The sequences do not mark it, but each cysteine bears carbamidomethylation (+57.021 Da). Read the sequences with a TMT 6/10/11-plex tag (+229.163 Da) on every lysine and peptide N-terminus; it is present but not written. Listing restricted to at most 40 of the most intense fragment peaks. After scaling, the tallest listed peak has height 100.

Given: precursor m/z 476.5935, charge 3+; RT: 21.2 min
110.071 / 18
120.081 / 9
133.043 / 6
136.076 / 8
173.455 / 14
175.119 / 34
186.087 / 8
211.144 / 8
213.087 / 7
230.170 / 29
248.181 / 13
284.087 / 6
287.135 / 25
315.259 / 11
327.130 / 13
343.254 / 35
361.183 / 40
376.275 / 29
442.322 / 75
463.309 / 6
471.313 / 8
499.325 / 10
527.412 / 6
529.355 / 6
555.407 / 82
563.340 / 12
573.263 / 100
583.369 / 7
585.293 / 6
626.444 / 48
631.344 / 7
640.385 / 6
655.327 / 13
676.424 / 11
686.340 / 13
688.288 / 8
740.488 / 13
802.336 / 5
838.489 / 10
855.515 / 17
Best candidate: IVLANDPDADR (99%)
Precursor mass error: -2.3 ppm
Explained intensity: 72%
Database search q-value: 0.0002
Protein match: Phosphopentomutase (PGM2, Q96G03)
Protein positions: 317-327
Taxon: Homo sapiens
Residues whose order the peaks leave open: P7-D8, A9-D10
Annotated peaks: y1 at 175.12, y3 at 361.18, y5 at 573.26, y5^2 at 287.14, y6 at 688.29, y7 at 802.34, b1 at 343.25, b2 at 442.32, b3 at 555.41, b4 at 626.44, b5 at 740.49, b6 at 855.52, b6-NH3 at 838.49, a1 at 315.26, a3 at 527.41, internal AN at 186.09, internal DP at 213.09, internal NDP at 327.13, intact tag at 230.17

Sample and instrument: Taxonomy: Homo sapiens. Recorded for this sample: material: sperm from semen; clinical group: normal. The proteins had been digested by trypsin. For these measurements the instrument was Orbitrap Fusion and fragmentation was done by HCD.